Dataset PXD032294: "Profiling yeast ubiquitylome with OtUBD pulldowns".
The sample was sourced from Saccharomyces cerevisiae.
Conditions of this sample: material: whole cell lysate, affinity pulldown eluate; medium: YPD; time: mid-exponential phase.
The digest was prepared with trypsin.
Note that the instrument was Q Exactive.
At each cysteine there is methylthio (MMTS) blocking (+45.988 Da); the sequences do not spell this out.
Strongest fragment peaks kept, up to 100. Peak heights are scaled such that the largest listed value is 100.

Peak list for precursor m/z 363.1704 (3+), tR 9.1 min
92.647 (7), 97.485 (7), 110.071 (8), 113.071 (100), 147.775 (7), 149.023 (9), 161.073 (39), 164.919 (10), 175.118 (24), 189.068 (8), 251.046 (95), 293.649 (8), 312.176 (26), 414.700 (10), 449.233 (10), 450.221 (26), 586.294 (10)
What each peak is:
y1 175.118
y2 312.176
y3 449.233
y4 586.294
y4++ 293.649
y7++ 414.700
y8++ 450.221
b2 189.068
a2 161.073
imm(H) 110.071
Peptide: GMAGGQHHHR, near certain, 99%
Precursor error: +0.4 ppm
Backbone bonds with an ion: 6 of 9
From protein: Large ribosomal subunit protein uL15 (RPL28, P02406)
Organism: Saccharomyces cerevisiae
Neutral mass: 1086.489 Da